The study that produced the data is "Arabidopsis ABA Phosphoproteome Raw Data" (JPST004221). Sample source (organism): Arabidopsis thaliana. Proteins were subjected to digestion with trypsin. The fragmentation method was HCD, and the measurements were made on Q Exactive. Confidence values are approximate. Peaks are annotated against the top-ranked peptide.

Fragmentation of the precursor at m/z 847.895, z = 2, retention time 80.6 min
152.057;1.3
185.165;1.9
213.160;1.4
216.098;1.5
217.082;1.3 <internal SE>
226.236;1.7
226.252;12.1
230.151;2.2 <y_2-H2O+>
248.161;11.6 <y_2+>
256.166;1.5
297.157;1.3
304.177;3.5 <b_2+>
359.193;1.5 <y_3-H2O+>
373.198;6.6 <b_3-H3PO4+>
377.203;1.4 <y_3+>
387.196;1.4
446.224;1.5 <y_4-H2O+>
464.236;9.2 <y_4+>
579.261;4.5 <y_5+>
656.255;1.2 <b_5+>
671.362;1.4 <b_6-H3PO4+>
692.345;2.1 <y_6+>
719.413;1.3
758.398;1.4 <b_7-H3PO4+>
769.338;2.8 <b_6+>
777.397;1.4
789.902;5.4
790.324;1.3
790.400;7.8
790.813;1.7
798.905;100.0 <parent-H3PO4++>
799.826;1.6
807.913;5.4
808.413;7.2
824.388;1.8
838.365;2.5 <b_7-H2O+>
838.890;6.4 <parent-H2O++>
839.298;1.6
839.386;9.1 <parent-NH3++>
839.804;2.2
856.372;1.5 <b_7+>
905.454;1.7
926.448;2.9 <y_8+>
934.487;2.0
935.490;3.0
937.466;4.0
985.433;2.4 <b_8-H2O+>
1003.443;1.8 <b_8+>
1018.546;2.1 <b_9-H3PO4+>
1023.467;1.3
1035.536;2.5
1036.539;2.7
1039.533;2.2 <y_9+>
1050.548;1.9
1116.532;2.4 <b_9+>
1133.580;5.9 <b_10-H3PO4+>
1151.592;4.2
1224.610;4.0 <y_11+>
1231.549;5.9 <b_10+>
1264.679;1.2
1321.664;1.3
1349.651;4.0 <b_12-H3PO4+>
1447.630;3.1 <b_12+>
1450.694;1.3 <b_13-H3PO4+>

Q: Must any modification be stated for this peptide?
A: Yes. Mods: phosphorylation on S3.

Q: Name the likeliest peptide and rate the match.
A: RFS(ph)GQLSFIDSETK, probability 99%

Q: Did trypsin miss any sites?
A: Yes: after R1 (1 in all).

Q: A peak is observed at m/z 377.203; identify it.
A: m/z 377.203 is due to y_3+, that is, the last 3 residues (ETK), charge 1+.

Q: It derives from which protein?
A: Remorin family protein (At1g13920, A0A1P8AQT9), residues 158 to 171 (not unique: other genes encoding it, 5).

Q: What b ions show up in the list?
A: b2, b5, b6, b7, b8, b9, b10 and b12.